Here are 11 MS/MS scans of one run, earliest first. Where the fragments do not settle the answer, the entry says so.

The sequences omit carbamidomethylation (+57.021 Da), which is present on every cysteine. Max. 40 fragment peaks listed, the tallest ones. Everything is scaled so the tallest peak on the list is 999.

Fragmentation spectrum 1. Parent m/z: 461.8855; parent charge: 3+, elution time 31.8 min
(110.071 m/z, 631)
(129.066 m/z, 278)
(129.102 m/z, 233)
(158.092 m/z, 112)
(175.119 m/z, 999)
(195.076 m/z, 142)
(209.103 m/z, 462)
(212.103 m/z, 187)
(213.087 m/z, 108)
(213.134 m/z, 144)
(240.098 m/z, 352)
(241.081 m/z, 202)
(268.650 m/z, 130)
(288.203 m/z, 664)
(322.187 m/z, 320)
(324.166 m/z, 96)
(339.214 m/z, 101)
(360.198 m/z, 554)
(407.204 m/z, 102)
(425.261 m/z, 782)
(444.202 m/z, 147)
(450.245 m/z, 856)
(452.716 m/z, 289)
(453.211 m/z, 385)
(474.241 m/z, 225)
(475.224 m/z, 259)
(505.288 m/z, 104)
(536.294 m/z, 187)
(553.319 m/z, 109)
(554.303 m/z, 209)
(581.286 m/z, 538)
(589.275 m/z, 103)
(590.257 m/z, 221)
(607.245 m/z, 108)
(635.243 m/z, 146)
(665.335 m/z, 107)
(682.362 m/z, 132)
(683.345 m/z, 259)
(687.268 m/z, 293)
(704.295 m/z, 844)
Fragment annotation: y1 at 175.12, y3 at 360.20, y4 at 475.22, y5 at 590.26, y6 at 704.30, b2 at 209.10, b3 at 322.19, b4 at 450.25, b5 at 581.29, y1-NH3 at 158.09, y6-NH3 at 687.27, immonium H at 110.07
Possible sequences: {"AHIQMVNDN[Deamidated]GQR": "98%"}

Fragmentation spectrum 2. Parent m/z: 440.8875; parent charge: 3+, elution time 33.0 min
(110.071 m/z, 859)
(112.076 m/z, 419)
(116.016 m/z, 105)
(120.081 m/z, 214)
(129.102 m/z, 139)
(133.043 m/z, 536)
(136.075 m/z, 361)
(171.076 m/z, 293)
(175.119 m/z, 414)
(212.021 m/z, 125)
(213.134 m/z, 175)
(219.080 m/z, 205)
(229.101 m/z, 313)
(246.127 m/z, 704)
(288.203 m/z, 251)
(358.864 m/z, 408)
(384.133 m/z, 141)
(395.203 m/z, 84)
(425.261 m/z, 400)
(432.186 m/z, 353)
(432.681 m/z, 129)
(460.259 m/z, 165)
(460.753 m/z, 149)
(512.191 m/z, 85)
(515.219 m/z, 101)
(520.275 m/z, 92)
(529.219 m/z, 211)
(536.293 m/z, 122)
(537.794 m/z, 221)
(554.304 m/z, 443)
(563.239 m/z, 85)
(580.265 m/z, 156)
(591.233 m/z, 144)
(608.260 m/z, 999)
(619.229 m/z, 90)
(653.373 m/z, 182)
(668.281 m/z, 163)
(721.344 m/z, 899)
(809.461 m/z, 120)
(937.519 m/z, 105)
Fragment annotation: y1 at 175.12, y2 at 288.20, y3 at 425.26, y3++ at 213.13, y4 at 554.30, y5 at 653.37, y6 at 809.46, y7 at 937.52, y8++ at 537.79, y8+++ at 358.86, b3 at 384.13, b4 at 512.19, b5 at 668.28, y4-H2O at 536.29, y7-H2O++ at 460.26, y7-NH3++ at 460.75, a2 at 219.08, immonium H at 110.07
Possible sequences: {"DMHQK[Formyl]VEHIR": "45%", "DMHQK[Formyl]VEHLR": "45%"}
These differ only by I and L, which have the same mass.

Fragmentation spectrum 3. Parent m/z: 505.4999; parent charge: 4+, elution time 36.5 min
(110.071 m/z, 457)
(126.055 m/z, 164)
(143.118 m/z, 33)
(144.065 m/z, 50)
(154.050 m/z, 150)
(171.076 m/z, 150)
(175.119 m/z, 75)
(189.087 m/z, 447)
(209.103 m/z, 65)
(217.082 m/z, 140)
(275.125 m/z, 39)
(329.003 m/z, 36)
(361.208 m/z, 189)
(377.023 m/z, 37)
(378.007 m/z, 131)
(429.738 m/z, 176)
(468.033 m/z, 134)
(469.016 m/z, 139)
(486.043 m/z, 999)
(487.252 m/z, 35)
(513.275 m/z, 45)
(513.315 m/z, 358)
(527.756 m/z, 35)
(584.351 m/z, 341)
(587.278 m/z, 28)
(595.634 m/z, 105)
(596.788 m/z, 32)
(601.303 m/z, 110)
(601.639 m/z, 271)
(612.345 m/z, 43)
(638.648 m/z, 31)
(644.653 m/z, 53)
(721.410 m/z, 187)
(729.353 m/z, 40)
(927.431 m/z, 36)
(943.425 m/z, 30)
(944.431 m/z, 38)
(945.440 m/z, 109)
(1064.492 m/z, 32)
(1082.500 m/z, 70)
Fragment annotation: y1 at 175.12, y4 at 513.32, y5 at 584.35, y6 at 721.41, y6++ at 361.21, y7++ at 429.74, y8++ at 487.25, y15+++ at 601.64, y16+++ at 644.65, b2 at 217.08, b7 at 729.35, y9-H2O++ at 587.28, a2 at 189.09, HA internal at 209.10, HH internal at 275.13, immonium H at 110.07
Possible sequences: {"SEGGRIEVW[Dioxidation]DHHAPQLR": "85%"}

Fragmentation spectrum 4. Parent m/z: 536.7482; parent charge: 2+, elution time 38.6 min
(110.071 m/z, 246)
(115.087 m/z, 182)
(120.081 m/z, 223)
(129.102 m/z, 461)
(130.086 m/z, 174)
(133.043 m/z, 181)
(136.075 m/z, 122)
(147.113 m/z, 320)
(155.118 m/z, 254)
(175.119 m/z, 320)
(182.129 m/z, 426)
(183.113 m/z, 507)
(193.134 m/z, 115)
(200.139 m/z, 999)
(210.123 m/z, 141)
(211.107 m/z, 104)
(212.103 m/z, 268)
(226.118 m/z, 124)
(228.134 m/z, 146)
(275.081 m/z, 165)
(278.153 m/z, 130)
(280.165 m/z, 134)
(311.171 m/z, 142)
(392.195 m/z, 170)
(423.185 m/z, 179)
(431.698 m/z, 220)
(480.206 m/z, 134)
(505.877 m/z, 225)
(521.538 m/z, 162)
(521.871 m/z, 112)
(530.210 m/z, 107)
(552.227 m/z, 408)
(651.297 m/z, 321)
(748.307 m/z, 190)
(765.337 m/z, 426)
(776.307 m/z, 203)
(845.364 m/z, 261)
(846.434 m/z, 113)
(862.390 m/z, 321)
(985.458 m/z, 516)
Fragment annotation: none
Possible sequences: no reliable match

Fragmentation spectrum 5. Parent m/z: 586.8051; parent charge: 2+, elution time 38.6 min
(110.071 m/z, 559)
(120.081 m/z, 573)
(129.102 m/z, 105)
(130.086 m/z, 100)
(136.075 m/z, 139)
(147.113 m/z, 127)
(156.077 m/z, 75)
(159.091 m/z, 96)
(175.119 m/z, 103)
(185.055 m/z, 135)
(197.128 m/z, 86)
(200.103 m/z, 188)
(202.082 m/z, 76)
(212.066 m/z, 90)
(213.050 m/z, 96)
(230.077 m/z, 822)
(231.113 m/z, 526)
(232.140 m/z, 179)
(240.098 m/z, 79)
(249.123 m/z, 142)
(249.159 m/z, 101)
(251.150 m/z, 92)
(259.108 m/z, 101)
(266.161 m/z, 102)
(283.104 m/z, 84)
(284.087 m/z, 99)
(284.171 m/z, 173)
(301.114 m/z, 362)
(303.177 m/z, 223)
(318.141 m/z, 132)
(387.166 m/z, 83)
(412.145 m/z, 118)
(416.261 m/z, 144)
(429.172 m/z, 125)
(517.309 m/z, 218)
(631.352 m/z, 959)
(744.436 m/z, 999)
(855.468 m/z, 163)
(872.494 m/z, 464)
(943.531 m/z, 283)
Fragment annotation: y1 at 175.12, y2 at 232.14, y3 at 303.18, y4 at 416.26, y5 at 517.31, y6 at 631.35, y7 at 744.44, y8 at 872.49, y9 at 943.53, b2 at 230.08, b3 at 301.11, b4 at 429.17, y8-NH3 at 855.47, b2-H2O at 212.07, b2-NH3 at 213.05, b3-H2O at 283.10, b3-NH3 at 284.09, b4-NH3 at 412.15, a2 at 202.08, AQ internal at 200.10
Possible sequences: {"DNAQINTLAGR": "99%"}

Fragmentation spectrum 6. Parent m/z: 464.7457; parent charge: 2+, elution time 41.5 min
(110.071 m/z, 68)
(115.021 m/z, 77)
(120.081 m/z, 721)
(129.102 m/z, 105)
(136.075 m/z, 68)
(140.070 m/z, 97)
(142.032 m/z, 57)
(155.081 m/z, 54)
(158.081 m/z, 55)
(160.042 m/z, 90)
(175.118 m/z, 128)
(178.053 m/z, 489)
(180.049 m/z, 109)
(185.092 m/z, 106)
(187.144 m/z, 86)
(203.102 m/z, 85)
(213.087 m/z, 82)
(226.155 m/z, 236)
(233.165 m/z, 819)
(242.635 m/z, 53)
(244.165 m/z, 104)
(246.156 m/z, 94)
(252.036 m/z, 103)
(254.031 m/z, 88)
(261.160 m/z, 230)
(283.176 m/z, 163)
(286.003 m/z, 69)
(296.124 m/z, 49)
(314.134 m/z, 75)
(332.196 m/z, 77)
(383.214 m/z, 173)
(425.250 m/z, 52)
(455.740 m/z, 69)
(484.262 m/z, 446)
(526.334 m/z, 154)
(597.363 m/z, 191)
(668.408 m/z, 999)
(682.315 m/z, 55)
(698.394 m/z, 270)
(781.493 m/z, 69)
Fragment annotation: y1 at 175.12, y2 at 246.16, y3 at 383.21, y4 at 484.26, y4++ at 242.64, y6 at 698.39, b2-H2O at 213.09, b3-H2O at 314.13, a2 at 203.10, precursor-H2O++ at 455.74, immonium H at 110.07
Possible sequences: {"ETTLTHAR": "99%"}

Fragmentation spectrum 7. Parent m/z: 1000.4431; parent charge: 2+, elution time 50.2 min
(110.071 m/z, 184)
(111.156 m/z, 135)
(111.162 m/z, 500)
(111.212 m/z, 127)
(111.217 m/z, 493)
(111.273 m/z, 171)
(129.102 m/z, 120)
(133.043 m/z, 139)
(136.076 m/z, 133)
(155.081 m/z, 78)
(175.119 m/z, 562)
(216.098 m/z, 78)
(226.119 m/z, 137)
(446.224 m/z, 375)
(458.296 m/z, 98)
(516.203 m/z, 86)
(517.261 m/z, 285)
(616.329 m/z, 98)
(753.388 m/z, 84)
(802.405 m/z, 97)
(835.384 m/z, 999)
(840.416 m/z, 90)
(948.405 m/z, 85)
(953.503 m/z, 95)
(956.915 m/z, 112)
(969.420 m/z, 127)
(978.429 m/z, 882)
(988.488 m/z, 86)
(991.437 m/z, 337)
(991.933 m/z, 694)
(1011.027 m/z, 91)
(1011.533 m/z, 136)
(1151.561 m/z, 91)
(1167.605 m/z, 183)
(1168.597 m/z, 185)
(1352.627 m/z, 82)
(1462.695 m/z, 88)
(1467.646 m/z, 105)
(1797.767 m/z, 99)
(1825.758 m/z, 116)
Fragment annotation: y1 at 175.12, y7 at 753.39, y8 at 840.42, y9 at 953.50, y11 at 1168.60, y13 at 1462.70, b2 at 216.10, b17 at 1825.76, y11-NH3 at 1151.56, a17 at 1797.77, precursor-H2O++ at 991.44, precursor-NH3++ at 991.93, immonium Y at 136.08
Possible sequences: {"TNDNAYMNTLSGGTSYLR and a sodium ion in place of a proton (+21.982 Da), position not fixed by the fragments": "40%"}

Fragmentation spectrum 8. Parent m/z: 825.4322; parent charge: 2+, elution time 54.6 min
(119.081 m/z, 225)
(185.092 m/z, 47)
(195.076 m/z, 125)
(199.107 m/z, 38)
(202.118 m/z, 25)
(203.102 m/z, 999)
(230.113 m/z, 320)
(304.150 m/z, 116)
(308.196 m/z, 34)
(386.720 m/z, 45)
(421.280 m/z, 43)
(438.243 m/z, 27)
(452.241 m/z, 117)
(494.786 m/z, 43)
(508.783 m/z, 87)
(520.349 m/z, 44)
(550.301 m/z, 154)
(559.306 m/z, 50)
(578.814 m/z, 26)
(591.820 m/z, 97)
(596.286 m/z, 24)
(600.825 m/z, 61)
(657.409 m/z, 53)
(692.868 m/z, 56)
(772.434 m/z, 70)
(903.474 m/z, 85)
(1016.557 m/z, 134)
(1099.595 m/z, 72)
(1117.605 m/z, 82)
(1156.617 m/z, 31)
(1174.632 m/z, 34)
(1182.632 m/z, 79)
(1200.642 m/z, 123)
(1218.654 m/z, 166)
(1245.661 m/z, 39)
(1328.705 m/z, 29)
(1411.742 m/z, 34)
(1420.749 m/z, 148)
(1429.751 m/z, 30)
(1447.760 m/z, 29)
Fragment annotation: y2 at 203.10, y3 at 304.15, y13 at 1420.75, b2 at 230.11, b11 at 1245.66, b13 at 1447.76, y2-H2O at 185.09, b12-H2O at 1328.71, b13-H2O at 1429.75, a2 at 202.12, TP internal at 199.11, PPL internal at 308.20, PPLI internal at 421.28, PPLIV internal at 520.35, PPLIVH internal at 657.41
Possible sequences: {"TQPPLIVHDMLTTPS": "85%"}

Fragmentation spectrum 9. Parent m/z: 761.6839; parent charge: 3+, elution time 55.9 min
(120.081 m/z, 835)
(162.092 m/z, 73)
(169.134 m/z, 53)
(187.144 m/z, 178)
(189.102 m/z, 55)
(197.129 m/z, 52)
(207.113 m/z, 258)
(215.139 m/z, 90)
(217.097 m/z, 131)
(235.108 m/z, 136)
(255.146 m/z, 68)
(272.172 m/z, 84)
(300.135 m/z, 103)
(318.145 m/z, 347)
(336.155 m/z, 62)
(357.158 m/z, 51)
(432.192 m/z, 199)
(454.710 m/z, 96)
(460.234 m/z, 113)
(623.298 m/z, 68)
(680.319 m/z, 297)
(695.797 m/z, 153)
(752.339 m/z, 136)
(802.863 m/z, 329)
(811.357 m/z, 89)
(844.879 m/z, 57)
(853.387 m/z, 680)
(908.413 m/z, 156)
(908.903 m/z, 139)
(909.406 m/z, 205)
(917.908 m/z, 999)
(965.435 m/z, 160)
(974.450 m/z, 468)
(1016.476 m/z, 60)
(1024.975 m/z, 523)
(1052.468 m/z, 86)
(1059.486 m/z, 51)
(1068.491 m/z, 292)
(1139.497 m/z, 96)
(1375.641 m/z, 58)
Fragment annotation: none
Possible sequences: no peptide assigned

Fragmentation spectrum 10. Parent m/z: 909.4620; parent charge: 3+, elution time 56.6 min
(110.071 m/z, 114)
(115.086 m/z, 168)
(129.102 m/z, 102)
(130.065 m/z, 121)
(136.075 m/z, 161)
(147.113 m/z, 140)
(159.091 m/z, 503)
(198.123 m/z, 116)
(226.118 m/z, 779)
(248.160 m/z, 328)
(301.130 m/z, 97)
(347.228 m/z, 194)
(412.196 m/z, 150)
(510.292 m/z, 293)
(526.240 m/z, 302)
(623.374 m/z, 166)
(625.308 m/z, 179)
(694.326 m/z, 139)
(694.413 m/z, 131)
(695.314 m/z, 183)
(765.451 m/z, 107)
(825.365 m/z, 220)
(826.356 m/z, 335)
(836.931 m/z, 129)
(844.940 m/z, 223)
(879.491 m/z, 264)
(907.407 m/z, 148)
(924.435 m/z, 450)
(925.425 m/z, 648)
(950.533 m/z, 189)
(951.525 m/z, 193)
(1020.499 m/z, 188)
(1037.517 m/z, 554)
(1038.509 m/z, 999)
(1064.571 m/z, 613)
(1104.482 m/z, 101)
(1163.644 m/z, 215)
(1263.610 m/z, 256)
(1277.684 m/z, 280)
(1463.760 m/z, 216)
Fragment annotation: y1 at 147.11, y2 at 248.16, y3 at 347.23, y4 at 510.29, y5 at 623.37, y6 at 694.41, y7 at 765.45, y8 at 879.49, y9 at 950.53, y10 at 1064.57, y11 at 1163.64, y12 at 1277.68, y13 at 1463.76, y15++ at 844.94, b7 at 695.31, b8 at 826.36, b9 at 925.43, b10 at 1038.51, b12 at 1263.61, b17++ at 924.44, y1-H2O at 129.10, b9-H2O at 907.41, b10-H2O at 1020.50, PQ-CO internal at 198.12, PQ internal at 226.12, WN internal at 301.13, PQW internal at 412.20, PQWN internal at 526.24, PQWNV internal at 625.31, immonium H at 110.07, immonium Y at 136.08, immonium W at 159.09
Possible sequences: {"GSIHN[Deamidated]NAMVLPQWNVNANAALYVTK": "40%", "GSIHNN[Deamidated]AMVLPQWNVNANAALYVTK": "40%"}
Too few site-determining ions to place the modification firmly.

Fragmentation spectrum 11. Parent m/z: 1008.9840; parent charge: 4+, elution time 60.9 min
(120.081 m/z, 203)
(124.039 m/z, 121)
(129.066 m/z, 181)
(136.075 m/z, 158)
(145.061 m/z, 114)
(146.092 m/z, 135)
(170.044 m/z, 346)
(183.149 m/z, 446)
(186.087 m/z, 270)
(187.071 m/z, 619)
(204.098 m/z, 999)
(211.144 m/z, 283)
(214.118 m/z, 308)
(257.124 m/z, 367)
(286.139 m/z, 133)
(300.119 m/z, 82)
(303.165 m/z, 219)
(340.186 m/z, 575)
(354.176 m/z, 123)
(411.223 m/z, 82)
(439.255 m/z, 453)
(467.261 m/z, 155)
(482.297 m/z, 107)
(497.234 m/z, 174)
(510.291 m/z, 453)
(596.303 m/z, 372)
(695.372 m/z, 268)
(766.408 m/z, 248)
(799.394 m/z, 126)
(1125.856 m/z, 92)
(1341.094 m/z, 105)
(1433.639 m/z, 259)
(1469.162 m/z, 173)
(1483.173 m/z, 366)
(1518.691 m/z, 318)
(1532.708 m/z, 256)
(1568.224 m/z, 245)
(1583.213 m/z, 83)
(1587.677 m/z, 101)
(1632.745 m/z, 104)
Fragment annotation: y2 at 204.10, y3 at 303.17, y9 at 799.39, b2 at 129.07, b3 at 257.12, b4 at 354.18, b5 at 467.26, b6 at 596.30, b7 at 695.37, b8 at 766.41, y2-H2O at 186.09, y2-NH3 at 187.07, y3-NH3 at 286.14, PI-CO internal at 183.15, PI internal at 211.14, VN internal at 214.12, PIE internal at 340.19, PIEV internal at 439.26, PN[Deamidated]GGAV internal at 497.23, PIEVA internal at 510.29, immonium F at 120.08, immonium Y at 136.08
Possible sequences: {"AGQPIEVAPSYVFLACNHCSSYFTGQVLHPN[Deamidated]GGAVVNA": "75%"}

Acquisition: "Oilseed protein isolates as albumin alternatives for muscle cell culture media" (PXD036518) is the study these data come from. The study tests bulk oilseed protein isolates from rapeseed, cottonseed and soybean as cheap replacements for recombinant albumin in serum-free media for bovine muscle stem cells. The isolates were characterized by shotgun proteomics to relate their protein composition to their function in culture. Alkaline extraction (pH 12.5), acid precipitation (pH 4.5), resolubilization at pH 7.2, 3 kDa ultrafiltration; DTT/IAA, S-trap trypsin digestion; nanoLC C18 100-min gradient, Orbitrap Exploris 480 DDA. Experimental condition: organism: Brassica napus; material: rapeseed protein isolate; extract: alkaline extraction, acid precipitation, soluble at pH 7.2, ultrafiltration 3 kDa. Proteolysis: trypsin. The peptide ions were fragmented by HCD; the mass spectrometer was Orbitrap Exploris 480.